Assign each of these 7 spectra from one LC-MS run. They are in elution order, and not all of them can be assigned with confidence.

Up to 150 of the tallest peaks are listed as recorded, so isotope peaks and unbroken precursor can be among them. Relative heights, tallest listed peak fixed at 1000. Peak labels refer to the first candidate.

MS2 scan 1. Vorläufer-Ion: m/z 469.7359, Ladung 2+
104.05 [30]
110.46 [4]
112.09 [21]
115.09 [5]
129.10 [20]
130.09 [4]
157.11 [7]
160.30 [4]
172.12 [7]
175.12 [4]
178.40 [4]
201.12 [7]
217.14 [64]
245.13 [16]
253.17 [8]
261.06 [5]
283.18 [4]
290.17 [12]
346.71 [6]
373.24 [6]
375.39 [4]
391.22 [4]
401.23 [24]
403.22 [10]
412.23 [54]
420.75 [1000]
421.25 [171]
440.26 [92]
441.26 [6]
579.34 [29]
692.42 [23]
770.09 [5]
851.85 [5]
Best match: no reliable match

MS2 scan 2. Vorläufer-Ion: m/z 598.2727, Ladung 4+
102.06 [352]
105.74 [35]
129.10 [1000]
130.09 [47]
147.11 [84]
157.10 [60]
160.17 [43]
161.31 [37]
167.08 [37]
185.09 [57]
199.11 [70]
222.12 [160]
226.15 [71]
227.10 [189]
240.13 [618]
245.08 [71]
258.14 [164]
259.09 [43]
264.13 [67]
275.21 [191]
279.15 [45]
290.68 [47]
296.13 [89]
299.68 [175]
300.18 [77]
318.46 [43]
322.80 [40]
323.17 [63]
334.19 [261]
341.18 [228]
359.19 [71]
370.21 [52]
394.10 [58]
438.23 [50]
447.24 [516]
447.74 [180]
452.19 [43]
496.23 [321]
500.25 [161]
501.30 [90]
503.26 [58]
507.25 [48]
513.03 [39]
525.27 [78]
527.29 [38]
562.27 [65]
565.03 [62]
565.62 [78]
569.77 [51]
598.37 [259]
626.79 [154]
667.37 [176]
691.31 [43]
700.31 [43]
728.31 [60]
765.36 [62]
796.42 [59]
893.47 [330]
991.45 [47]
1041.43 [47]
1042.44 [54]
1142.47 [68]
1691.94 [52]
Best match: no reliable match

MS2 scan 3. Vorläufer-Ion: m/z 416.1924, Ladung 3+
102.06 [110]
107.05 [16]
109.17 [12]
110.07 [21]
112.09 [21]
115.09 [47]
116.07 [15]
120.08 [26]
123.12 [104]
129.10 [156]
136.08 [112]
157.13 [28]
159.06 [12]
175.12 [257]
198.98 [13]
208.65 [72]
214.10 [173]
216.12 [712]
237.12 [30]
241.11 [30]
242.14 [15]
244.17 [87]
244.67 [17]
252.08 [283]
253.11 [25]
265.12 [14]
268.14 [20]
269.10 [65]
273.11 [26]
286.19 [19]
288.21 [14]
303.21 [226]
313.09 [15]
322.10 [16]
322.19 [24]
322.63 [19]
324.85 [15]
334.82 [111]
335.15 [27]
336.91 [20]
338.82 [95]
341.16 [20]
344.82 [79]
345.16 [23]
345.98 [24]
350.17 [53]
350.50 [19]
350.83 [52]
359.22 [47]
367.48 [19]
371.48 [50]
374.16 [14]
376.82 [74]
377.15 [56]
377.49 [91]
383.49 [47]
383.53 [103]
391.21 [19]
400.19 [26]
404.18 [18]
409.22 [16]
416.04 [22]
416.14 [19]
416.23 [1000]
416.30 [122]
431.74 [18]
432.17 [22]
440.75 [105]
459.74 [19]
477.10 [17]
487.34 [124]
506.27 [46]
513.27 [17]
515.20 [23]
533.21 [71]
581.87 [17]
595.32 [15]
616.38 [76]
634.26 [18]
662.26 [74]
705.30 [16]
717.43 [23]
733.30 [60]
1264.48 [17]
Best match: not identified

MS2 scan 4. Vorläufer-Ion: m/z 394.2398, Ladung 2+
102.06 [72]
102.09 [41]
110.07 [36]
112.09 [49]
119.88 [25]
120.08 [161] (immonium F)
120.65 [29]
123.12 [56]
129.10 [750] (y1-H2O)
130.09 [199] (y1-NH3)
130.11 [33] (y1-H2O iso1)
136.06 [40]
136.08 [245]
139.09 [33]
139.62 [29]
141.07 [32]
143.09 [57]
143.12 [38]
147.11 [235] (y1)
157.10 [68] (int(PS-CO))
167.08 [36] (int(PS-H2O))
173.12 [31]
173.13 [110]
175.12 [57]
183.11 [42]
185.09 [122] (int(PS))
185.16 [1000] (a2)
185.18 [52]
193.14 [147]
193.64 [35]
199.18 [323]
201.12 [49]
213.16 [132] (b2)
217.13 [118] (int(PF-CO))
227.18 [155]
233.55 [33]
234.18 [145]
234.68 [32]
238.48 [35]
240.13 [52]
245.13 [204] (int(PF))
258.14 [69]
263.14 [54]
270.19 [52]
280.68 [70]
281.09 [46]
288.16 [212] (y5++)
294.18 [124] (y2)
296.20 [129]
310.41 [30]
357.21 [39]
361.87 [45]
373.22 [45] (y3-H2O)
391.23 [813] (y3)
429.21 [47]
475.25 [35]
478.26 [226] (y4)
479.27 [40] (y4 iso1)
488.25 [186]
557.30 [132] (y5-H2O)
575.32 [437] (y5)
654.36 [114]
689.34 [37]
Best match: VIPSPFK
Confidence: 0.90
Modified residues: none
Backbone bonds with an ion: 5 of 6
Protein match: Serine hydroxymethyltransferase, mitochondrial (SHMT2, P34897)

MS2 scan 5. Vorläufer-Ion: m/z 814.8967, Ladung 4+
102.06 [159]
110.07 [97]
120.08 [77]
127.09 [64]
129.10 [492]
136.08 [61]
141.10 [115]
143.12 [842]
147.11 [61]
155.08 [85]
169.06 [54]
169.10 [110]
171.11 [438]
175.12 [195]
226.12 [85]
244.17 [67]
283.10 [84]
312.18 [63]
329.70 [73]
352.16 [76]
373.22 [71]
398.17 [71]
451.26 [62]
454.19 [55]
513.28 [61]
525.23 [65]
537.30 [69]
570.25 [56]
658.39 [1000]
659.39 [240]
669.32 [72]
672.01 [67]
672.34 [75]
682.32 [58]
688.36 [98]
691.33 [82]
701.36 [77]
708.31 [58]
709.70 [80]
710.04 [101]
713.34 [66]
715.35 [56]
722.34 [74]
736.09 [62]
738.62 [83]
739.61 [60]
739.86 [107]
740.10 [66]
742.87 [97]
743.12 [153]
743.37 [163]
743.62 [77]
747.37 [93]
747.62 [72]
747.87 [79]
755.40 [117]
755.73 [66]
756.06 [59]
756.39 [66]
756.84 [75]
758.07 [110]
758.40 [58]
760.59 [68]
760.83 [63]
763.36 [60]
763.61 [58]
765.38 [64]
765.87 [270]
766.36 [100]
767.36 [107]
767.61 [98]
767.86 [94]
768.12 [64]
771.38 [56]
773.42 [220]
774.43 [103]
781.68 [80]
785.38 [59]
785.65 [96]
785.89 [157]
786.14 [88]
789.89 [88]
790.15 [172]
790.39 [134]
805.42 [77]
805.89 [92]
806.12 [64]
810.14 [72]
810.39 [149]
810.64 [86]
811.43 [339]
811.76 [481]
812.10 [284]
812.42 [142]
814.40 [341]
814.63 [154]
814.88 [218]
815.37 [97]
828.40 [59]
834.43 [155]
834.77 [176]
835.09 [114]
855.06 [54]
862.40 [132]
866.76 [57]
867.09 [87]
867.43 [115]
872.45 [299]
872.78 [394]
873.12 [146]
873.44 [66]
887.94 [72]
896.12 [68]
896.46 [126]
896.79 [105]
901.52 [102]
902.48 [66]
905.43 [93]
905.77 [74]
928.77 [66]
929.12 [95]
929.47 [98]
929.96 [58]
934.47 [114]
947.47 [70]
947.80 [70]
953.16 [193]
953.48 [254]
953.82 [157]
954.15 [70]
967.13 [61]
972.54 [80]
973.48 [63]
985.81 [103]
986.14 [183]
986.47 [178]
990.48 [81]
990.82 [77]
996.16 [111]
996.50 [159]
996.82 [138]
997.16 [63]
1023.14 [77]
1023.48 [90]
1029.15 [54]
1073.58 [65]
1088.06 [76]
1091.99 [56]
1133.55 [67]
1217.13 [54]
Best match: not identified

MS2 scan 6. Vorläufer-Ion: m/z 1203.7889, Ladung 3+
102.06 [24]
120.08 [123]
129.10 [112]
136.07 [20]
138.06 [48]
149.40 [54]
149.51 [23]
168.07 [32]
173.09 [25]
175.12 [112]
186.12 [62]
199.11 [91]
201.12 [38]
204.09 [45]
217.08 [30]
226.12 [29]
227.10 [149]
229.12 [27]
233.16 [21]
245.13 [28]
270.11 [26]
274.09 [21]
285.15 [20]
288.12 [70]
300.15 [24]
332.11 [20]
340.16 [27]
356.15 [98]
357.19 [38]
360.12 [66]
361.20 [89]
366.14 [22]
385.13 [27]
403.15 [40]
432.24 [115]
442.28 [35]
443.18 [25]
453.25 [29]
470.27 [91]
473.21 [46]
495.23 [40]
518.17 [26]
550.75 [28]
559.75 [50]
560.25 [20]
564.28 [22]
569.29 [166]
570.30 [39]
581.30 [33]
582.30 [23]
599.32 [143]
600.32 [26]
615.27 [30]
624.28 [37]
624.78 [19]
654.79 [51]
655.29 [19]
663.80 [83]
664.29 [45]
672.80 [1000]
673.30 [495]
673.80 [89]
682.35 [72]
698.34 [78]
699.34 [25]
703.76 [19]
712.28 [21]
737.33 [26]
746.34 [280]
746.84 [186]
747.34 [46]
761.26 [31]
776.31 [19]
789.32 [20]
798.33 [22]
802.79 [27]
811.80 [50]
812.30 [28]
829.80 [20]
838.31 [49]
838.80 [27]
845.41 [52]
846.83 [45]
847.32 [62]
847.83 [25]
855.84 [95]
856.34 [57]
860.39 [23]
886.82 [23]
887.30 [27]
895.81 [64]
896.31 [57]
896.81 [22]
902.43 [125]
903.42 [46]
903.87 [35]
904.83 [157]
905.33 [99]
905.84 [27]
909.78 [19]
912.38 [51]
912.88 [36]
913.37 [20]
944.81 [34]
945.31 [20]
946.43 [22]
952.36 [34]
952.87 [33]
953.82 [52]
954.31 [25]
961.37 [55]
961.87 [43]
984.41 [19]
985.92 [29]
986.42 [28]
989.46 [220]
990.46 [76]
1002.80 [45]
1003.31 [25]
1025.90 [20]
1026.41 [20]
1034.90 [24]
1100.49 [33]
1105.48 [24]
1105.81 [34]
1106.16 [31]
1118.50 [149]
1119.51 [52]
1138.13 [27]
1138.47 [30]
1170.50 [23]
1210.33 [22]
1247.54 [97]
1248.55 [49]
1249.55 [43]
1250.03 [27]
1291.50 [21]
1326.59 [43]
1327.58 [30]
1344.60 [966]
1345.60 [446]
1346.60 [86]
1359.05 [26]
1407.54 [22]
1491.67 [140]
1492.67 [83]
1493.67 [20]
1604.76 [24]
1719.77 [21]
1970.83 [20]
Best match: unknown

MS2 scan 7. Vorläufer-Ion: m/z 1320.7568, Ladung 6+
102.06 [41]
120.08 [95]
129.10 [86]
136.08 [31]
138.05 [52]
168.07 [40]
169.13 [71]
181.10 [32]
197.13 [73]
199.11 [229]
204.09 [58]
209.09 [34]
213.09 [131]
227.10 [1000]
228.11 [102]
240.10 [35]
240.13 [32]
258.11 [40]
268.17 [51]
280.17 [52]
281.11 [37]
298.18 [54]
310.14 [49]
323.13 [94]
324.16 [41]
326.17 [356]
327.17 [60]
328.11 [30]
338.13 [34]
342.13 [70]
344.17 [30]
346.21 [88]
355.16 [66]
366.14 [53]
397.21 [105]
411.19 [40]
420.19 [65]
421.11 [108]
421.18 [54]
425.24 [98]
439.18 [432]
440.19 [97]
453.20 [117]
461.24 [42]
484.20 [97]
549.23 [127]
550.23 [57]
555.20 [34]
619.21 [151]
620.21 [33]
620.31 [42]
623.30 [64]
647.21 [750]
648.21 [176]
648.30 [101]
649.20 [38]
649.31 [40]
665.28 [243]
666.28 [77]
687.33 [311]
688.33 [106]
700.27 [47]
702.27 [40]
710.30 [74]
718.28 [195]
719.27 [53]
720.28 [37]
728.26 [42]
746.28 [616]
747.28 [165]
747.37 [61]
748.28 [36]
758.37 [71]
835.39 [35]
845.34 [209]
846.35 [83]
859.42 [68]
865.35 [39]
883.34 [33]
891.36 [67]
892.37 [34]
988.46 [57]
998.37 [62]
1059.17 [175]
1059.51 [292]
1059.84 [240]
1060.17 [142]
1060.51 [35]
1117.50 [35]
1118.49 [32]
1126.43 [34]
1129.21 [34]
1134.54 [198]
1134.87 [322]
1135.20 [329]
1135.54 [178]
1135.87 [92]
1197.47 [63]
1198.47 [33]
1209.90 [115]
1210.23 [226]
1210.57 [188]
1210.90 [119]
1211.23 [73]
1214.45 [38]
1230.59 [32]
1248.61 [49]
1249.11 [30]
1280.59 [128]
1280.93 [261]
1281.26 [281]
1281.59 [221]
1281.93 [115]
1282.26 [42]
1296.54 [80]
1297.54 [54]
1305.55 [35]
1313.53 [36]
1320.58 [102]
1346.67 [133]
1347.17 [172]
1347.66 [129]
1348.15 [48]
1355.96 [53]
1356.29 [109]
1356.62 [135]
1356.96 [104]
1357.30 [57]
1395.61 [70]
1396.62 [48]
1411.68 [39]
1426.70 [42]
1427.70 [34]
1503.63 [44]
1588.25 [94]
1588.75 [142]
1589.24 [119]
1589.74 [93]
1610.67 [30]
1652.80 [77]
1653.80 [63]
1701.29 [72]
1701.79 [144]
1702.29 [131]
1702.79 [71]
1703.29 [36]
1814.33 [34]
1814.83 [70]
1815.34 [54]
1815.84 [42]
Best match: none found

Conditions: The sample is from Homo sapiens. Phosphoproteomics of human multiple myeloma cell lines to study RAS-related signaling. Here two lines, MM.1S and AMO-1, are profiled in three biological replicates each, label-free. The sample: health: multiple myeloma; strain: MM.1S; extract: phosphopeptide enrichment (Fe3+-IMAC). The peptides come from proteins digested with trypsin. The fragmentation method was HCD, and the measurements were made on Q Exactive Plus.